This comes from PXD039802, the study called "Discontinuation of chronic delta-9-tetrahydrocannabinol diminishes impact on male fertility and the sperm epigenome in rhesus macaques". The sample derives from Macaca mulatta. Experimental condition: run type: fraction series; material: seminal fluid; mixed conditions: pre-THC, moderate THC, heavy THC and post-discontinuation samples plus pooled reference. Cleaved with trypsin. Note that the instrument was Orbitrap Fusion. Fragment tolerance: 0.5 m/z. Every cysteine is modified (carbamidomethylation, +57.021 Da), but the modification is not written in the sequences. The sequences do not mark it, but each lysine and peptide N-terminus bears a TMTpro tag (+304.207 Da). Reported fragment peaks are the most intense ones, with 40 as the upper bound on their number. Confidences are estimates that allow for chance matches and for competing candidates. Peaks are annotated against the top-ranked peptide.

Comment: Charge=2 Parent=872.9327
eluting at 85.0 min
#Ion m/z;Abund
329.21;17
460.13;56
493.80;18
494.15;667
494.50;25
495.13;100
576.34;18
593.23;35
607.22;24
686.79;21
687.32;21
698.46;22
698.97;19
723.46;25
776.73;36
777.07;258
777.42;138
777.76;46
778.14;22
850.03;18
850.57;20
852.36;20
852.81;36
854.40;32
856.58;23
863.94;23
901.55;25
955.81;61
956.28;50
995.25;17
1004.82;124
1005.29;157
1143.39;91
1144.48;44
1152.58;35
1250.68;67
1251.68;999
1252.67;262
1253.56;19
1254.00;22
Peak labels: none
What it could be: no reliable match
Measured neutral mass: 1743.851 Da